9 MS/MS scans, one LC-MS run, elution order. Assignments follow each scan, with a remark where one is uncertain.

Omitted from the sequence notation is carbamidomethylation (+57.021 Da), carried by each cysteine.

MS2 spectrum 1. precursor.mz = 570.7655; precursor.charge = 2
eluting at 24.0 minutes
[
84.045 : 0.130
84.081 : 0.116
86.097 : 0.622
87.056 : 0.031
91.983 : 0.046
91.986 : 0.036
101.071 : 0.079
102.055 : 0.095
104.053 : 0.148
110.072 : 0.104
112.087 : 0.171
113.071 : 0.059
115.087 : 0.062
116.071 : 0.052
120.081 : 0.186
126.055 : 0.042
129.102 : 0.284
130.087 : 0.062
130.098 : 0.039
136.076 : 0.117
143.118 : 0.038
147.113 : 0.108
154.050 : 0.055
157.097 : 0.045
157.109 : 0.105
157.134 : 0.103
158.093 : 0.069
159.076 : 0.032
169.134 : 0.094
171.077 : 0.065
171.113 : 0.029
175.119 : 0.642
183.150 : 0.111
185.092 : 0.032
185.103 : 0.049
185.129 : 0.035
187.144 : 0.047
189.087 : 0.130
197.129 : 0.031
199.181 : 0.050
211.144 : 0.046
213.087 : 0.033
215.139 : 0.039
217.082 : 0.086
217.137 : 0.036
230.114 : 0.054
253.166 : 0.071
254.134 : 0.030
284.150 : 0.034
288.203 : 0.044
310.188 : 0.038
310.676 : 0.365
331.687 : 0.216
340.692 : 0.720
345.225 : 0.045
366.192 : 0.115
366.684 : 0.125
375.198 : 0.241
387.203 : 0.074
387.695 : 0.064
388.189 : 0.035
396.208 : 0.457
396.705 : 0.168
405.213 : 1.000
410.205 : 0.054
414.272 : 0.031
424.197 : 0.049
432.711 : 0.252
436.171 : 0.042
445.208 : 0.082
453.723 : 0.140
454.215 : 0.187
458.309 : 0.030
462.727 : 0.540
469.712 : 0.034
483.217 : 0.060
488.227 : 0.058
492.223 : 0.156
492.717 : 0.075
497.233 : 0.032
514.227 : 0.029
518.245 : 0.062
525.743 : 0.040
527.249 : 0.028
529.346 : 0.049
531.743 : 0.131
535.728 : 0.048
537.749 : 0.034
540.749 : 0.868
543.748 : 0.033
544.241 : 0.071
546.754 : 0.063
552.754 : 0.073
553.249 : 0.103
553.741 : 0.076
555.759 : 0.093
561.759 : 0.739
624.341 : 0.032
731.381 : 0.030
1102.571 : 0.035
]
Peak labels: -
Call: unidentified

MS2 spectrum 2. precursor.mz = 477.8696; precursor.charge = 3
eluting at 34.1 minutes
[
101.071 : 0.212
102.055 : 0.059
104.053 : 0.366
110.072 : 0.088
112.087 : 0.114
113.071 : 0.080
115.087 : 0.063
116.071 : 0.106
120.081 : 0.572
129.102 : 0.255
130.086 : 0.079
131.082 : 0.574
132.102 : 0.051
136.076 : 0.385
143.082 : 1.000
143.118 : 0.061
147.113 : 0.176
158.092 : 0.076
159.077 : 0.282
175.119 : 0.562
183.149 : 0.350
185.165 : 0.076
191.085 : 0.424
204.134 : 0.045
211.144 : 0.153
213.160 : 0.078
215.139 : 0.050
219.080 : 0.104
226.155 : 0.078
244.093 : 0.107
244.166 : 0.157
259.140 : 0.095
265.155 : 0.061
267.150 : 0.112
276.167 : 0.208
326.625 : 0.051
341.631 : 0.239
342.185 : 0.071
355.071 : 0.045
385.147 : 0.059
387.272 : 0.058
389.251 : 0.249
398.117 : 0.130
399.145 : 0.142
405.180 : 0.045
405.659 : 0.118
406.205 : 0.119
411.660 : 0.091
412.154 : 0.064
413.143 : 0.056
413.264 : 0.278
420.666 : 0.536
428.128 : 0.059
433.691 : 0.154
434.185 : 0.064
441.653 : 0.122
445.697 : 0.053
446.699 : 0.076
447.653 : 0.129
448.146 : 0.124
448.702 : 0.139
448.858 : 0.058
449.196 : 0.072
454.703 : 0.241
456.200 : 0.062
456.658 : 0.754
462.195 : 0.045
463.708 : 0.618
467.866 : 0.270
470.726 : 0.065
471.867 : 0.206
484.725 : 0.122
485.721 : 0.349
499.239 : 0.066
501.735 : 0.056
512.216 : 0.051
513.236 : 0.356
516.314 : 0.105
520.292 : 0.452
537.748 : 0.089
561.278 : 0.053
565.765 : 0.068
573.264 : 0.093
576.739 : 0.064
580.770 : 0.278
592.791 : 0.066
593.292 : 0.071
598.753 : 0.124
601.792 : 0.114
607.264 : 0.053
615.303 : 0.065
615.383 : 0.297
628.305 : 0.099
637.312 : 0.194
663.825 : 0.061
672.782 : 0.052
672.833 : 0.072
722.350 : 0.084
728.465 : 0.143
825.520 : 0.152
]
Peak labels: 175.119 = y1, 276.167 = y2, 389.251 = y3, 520.292 = y4, 722.350 = y6, 607.264 = y10^2, 405.180 = y10^3, 672.782 = y11^2, 448.858 = y11^3, 219.080 = b2, 158.092 = y1-17, 259.140 = y2-17, 598.753 = y10-17^2, 191.085 = a2, 471.867 = p-18^3, 101.071 = imm Q, 104.053 = imm M, 112.087 = imm R-17, 449.196 = y11^3 iso1
Call: SMQDPISDMLTR and a calcium ion in place of two protons (+37.947 Da), position not fixed by the fragments, 0.90

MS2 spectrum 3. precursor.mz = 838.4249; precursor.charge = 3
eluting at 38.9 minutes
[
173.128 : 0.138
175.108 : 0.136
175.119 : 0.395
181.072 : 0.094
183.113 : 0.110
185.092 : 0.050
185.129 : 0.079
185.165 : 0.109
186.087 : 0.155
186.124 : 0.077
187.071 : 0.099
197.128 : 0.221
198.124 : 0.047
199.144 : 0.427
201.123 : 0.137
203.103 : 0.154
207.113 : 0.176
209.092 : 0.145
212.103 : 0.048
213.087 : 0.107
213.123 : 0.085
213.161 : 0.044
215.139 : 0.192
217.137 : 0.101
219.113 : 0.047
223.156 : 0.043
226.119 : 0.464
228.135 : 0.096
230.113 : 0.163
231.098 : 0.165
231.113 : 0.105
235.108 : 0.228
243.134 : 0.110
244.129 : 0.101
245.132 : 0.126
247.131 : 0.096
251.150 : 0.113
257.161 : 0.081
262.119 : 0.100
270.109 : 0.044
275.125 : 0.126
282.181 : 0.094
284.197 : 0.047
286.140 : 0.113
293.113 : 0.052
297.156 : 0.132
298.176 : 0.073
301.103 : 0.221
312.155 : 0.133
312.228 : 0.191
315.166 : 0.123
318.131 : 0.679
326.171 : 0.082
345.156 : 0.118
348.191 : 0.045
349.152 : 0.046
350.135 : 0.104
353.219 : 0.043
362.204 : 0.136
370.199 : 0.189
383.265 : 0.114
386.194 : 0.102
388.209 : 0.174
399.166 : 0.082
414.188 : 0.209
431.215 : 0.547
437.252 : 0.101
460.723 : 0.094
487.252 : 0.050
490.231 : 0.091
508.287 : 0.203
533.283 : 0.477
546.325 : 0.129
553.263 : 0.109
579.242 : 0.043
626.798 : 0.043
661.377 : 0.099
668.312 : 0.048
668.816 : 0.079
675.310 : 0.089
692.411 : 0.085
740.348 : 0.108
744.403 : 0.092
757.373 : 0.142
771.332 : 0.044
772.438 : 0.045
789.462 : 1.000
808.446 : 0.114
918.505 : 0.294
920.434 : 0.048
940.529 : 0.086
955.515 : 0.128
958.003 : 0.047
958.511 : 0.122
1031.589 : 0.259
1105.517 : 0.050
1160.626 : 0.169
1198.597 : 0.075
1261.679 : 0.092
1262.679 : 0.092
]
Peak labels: 175.119 = y1, 437.252 = y3, 508.287 = y4, 692.411 = y6, 789.462 = y7, 918.505 = y8, 1031.589 = y9, 1160.626 = y10, 1261.679 = y11, 181.072 = b1, 318.131 = b2, 431.215 = b3, 757.373 = b7, 920.434 = b8, 460.723 = b8^2, 1105.517 = b10, 553.263 = b10^2, 626.798 = b11^2, 257.161 = y2-17, 772.438 = y7-17, 668.312 = b12-18^2, 212.103 = TGA-18 internal, 230.113 = TGA internal, 282.181 = PAL internal, 348.191 = LAY internal, 349.152 = YAN internal, 353.219 = PALA internal, 490.231 = PTGAY internal, 1262.679 = y11 iso1
Call: [Carbamyl]-HHIPTGAYANFTEIEPALAYVR, 0.85

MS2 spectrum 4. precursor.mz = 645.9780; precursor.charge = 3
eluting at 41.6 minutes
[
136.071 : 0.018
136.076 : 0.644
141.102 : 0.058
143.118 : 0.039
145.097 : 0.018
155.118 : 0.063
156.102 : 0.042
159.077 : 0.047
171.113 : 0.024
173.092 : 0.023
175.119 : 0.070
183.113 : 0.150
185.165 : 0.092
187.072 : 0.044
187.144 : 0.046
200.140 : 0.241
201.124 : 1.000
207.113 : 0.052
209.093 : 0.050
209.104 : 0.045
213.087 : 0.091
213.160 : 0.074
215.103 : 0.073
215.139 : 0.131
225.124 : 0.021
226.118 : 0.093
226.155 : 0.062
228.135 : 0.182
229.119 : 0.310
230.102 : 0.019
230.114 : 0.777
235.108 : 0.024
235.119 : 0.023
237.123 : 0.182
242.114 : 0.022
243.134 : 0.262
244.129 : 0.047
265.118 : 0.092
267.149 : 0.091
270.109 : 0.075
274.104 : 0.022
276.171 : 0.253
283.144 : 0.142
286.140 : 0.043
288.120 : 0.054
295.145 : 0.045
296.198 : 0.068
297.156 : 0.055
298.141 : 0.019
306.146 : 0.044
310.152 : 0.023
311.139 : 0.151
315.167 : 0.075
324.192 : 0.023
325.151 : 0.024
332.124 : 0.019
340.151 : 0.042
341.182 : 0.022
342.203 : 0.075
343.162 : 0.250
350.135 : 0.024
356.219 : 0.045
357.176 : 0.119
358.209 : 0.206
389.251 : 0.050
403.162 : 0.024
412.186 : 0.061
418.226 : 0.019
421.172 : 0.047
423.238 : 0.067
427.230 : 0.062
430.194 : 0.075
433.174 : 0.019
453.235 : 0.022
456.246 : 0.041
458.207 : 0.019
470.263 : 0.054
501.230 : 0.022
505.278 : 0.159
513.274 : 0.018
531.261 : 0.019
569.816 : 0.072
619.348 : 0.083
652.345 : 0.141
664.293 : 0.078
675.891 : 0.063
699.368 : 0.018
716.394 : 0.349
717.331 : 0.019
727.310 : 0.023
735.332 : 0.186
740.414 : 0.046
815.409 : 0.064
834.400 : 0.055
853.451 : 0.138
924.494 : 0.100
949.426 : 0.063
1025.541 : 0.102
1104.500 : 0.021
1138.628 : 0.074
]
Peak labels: 230.114 = y2, 358.209 = y3, 505.278 = y4, 652.345 = y5, 815.409 = y6, 244.129 = b2, 315.167 = b3, 430.194 = b4, 664.293 = b6, 735.332 = b7, 834.400 = b8, 949.426 = b9, 213.087 = y2-17, 341.182 = y3-17, 226.118 = b2-18, 297.156 = b3-18, 298.141 = b3-17, 412.186 = b4-18, 270.109 = DAT-18 internal, 274.104 = ADS internal, 286.140 = AVD internal, 288.120 = DAT internal, 306.146 = SFA internal, 332.124 = DSF-18 internal, 350.135 = DSF internal, 357.176 = AVDA internal, 421.172 = ADSF internal, 423.238 = FFK internal, 458.207 = YFF internal, 136.076 = imm Y
Call: DKADSFAVDATYFFKPN, 0.99

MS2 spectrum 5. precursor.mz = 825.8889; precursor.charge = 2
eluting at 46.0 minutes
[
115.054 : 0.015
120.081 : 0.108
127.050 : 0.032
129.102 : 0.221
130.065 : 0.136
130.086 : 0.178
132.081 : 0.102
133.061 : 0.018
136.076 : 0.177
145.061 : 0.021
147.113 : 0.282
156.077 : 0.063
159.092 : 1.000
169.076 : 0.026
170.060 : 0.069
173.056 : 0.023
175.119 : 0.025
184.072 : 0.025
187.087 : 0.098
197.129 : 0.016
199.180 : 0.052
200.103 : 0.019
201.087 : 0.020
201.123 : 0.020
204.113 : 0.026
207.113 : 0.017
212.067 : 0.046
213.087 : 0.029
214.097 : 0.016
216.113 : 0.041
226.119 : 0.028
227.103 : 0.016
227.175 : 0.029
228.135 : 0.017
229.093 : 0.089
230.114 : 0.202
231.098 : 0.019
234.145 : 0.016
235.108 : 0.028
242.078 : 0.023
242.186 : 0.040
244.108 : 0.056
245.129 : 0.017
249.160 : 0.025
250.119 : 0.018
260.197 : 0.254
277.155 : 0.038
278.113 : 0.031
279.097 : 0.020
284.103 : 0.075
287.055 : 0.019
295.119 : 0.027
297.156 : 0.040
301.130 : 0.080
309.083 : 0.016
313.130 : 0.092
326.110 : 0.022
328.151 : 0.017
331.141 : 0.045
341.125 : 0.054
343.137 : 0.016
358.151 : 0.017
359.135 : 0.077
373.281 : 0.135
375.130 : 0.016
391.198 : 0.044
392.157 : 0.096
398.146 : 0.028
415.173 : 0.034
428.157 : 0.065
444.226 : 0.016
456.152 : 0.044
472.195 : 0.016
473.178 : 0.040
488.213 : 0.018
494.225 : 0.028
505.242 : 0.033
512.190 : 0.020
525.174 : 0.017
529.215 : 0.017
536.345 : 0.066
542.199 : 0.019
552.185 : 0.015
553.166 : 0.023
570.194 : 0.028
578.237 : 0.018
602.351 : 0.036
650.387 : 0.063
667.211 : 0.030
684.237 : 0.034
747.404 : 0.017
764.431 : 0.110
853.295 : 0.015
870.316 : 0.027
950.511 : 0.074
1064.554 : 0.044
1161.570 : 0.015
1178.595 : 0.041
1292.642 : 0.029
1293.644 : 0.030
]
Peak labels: 147.113 = y1, 260.197 = y2, 373.281 = y3, 536.345 = y4, 650.387 = y5, 764.431 = y6, 950.511 = y7, 1064.554 = y8, 1178.595 = y9, 1292.642 = y10, 173.056 = b2, 359.135 = b3, 473.178 = b4, 129.102 = y1-18, 130.086 = y1-17, 242.186 = y2-18, 747.404 = y6-17, 1161.570 = y9-17, 341.125 = b3-18, 456.152 = b4-17, 570.194 = b5-17, 684.237 = b6-17, 870.316 = b7-17, 145.061 = a2, 331.141 = a3, 199.180 = LL-28 internal, 216.113 = GW-28 internal, 227.175 = LL internal, 229.093 = NN internal, 244.108 = GW internal, 249.160 = YL-28 internal, 250.119 = NY-28 internal, 277.155 = YL internal, 278.113 = NY internal, 301.130 = WN internal, 343.137 = NNN internal, 358.151 = GWN internal, 391.198 = NYL internal, 392.157 = NNY internal, 415.173 = WNN internal, 472.195 = GWNN internal, 505.242 = NNYL internal, 529.215 = WNNN internal, 578.237 = WNNY internal, 136.076 = imm Y, 159.092 = imm W, 1293.644 = y10 iso1
Call: N[Deamidated]GWNNNWNNYLLK, 0.95

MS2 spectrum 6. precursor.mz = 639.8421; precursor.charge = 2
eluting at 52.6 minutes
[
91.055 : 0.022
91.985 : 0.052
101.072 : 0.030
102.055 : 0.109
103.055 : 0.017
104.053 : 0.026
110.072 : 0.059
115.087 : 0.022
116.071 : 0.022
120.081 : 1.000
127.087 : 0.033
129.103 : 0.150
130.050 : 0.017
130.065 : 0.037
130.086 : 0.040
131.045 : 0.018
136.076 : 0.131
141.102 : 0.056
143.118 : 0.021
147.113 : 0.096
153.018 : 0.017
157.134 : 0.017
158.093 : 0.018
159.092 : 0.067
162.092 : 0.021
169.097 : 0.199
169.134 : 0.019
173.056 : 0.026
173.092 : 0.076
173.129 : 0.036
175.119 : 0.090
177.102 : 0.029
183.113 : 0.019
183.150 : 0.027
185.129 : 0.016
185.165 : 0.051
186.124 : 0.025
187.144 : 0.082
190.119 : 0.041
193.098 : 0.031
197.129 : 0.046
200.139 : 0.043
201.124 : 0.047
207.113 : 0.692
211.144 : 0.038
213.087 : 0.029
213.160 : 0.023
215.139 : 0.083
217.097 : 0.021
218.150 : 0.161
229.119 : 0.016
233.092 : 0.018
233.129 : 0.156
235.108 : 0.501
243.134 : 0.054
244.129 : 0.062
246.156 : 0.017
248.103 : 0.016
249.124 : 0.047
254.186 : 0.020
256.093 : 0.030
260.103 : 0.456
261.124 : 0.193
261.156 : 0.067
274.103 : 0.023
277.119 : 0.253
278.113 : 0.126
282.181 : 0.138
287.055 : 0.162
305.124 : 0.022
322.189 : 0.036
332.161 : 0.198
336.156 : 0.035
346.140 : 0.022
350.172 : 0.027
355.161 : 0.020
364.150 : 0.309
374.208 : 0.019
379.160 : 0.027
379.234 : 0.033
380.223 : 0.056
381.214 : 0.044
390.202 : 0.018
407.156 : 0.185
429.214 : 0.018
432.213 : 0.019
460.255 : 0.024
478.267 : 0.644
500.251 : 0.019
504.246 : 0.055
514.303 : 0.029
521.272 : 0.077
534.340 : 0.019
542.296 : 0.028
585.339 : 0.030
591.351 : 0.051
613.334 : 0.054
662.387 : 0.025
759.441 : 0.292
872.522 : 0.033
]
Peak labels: 147.113 = y1, 218.150 = y2, 381.214 = y3, 478.267 = y4, 591.351 = y5, 662.387 = y6, 759.441 = y7, 380.223 = y7^2, 872.522 = y8, 131.045 = b1, 278.113 = b2, 407.156 = b3, 129.103 = y1-18, 130.086 = y1-17, 200.139 = y2-18, 201.124 = y2-17, 460.255 = y4-18, 260.103 = b2-18, 379.160 = a3, 282.181 = LPA internal, 332.161 = PYA internal, 374.208 = LPY internal, 379.234 = PALP internal, 390.202 = FEL internal, 542.296 = PALPY internal, 613.334 = PALPYA internal, 102.055 = imm E, 120.081 = imm F, 136.076 = imm Y
Call: [Carbamyl]-SFELPALPYAK, 0.90

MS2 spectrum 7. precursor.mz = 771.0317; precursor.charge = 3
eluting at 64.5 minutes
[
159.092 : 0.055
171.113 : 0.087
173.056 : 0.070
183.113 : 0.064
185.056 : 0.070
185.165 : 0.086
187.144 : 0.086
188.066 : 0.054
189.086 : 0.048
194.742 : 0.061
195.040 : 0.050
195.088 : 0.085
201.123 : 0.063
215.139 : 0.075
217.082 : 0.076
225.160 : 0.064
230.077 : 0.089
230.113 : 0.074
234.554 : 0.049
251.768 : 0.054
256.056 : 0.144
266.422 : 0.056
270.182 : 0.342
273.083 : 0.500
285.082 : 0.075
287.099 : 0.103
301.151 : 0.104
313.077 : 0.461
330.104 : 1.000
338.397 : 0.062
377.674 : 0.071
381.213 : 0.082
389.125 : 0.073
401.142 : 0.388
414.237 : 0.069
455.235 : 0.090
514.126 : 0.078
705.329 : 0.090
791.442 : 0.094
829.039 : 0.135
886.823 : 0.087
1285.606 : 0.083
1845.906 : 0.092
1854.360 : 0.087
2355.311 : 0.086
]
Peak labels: 455.235 = y4, 705.329 = y6, 273.083 = b2, 330.104 = b3, 401.142 = b4, 301.151 = y3-17, 256.056 = b2-17, 313.077 = b3-17, 171.113 = LG internal, 173.056 = DG internal, 187.144 = IT-28 internal, 189.086 = TD-28 internal, 195.088 = HG internal, 215.139 = IT internal, 217.082 = TD internal, 270.182 = LGV internal
Call: [Carbamyl]-NDGALGVITDFTDIMSYHGNK, 0.35

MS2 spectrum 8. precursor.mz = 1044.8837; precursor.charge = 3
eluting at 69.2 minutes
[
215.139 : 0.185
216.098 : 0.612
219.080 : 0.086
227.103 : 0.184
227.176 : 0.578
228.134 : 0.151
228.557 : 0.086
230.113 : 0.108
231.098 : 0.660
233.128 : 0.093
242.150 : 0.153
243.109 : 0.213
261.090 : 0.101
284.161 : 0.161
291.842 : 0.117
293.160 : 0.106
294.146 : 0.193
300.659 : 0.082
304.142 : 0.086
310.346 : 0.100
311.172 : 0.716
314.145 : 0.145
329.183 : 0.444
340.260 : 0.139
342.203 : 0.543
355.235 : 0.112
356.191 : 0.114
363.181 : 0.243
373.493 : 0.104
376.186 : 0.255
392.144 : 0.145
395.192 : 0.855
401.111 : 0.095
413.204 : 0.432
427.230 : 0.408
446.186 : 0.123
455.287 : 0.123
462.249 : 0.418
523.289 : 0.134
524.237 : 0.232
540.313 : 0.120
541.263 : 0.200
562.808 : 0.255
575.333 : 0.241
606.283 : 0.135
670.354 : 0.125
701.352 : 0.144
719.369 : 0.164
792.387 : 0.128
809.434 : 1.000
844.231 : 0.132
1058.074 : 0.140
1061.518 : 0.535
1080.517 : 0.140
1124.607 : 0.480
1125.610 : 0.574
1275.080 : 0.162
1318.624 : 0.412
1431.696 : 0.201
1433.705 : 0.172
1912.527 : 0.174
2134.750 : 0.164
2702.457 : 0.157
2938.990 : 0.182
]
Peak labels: 363.181 = y3, 462.249 = y4, 575.333 = y5, 809.434 = y7, 1061.518 = y9, 1318.624 = y11, 1431.696 = y12, 216.098 = b2, 329.183 = b3, 311.172 = b3-18, 413.204 = b4-17, 541.263 = b5-18, 314.145 = ANQ internal, 340.260 = LLL internal, 342.203 = DLL internal, 355.235 = QII internal, 356.191 = NQI internal, 376.186 = FDL internal, 392.144 = EFD internal, 427.230 = IANQ internal, 455.287 = DLLL internal
Call: QSITEFDLLLIANQIIQEHDAYIVGMR as its M+2 isotope, 0.85

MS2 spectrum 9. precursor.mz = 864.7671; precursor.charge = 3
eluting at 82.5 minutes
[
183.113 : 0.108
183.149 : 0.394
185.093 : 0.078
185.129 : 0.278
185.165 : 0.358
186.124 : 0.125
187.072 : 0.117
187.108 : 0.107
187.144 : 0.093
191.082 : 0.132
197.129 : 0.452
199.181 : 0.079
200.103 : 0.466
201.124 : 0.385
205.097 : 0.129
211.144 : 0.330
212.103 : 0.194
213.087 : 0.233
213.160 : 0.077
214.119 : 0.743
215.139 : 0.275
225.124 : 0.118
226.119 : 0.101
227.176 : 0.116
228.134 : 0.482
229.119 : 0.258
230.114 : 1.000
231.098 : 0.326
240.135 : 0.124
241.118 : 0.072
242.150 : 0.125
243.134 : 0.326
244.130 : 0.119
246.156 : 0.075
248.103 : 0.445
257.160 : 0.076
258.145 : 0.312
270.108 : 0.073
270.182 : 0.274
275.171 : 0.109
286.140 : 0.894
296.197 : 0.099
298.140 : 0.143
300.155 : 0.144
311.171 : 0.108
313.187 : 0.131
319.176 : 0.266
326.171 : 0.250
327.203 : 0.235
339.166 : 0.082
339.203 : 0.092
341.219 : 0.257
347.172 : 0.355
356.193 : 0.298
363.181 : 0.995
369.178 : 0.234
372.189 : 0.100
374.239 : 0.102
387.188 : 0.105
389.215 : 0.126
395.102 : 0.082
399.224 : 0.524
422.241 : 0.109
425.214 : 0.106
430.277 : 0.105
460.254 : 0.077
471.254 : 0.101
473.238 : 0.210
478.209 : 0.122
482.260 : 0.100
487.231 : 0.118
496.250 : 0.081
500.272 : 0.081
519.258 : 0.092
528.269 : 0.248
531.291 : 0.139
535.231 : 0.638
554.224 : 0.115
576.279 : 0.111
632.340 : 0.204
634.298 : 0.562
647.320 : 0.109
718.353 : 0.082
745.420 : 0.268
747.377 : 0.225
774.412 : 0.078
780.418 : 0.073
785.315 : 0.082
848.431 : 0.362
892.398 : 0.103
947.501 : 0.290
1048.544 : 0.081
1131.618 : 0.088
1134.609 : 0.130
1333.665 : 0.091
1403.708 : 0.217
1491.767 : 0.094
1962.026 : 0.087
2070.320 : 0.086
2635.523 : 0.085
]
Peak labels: 363.181 = y3, 478.209 = y4, 535.231 = y5, 634.298 = y6, 747.377 = y7, 848.431 = y8, 947.501 = y9, 1131.618 = y11, 286.140 = b3, 399.224 = b4, 528.269 = b5, 231.098 = y4-17^2, 258.145 = a3, 500.272 = a5, 270.182 = LVG internal, 326.171 = EPV internal, 473.238 = PVEF internal
Call: DGLLEPVEFMDDVAIVTLVGDGMR as its M+1 isotope, 0.90

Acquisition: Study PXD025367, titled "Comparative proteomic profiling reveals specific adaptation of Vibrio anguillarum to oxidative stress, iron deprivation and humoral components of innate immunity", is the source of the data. The biological material was derived from Vibrio anguillarum. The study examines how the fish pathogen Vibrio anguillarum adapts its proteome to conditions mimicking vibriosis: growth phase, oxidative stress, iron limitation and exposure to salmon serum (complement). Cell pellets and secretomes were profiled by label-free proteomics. The sample was digested using trypsin. Fragmentation was carried out by HCD, with Q Exactive as the instrument.